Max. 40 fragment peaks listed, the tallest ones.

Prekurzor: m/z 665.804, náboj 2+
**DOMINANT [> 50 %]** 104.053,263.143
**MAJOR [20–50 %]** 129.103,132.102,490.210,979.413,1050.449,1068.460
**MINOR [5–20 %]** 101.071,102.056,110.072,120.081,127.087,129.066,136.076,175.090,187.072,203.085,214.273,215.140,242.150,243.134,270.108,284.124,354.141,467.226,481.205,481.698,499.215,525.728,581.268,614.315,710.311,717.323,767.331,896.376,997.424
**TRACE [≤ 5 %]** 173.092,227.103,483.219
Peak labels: 104.053 [imm M] | 263.143 [y2] | 490.210 [b9-18^2] | 1068.460 [b10] | 979.413 [b9-18] | 132.102 [y1] | 1050.449 [b10-18] | 354.141 [b3] | 896.376 [b8] | 710.311 [b6] | 467.226 [b4] | 110.072 [imm H] | 997.424 [b9] | 102.056 [imm E] | 499.215 [b9^2] | 203.085 [AM internal] | 187.072 [EG internal] | 175.090 [AM-28 internal] | 581.268 [b5] | 525.728 [b10-18^2] | 767.331 [b7] | 173.092 [TA internal]
What it could be:
1. SEHINEGETAML (prob. 99%)
Modifications: none
Molecular formula: C54H87N15O22S
Calculated mass: 1329.5871 Da
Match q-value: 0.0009
Neutral mass: 1329.593 Da
Order taken from the database: S1-H3

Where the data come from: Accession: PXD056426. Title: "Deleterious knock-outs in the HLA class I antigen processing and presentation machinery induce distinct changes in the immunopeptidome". The sample is from Homo sapiens. The samples were not digested with a protease. MS/MS on Q Exactive HF, fragmentation by HCD.